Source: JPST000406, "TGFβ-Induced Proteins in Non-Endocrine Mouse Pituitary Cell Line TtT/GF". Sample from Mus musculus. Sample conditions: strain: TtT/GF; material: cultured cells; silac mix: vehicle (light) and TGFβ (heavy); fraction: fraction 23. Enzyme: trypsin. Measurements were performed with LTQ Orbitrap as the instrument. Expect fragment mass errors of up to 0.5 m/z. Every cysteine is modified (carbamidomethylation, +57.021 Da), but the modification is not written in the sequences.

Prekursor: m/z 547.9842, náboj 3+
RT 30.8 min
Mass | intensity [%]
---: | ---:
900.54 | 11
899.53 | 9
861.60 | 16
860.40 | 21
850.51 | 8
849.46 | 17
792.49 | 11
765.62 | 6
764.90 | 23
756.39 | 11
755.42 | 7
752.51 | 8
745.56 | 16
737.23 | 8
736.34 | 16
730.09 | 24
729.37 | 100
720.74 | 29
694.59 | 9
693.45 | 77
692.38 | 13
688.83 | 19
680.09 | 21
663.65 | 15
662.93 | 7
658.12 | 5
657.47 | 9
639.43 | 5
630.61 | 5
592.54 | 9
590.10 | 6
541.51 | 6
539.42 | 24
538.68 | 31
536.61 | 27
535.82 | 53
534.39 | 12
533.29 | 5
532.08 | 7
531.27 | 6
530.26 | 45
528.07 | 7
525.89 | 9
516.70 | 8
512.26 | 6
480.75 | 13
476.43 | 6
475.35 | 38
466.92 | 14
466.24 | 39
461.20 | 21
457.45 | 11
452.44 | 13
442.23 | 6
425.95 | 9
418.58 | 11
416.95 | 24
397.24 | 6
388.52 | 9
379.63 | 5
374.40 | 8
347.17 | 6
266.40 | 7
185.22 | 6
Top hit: IATGHGQQGVTQVVLK[Label:13C(6)]
Estimated confidence: near certain
Chemical formula: C65[13C]6H122N22O22; Monoisotopic mass: 1640.9305 Da; Error: +0.1 ppm; Matched intensity: 40%; Cleavages seen: 10 of 15; Protein match: Host cell factor 1 (Hcfc1, Q61191); Protein's organism: Mus musculus; Order not fixed by the main ion series: T3-Q8
Peaks accounted for: {"y14++": 729.37, "y6+": 693.45, "b10-H2O++": 466.24, "b10++": 475.35, "y15++": 764.90, "b14-H2O++": 680.09, "b14++": 688.83, "y8+": 849.46, "b15++": 745.56, "y7+": 792.49, "y5+": 592.54, "b11++": 525.89, "y6+ iso1": 694.59, "b9++": 425.95, "y2+": 266.40, "b2+": 185.22, "b12++": 590.10, "b13++": 639.43}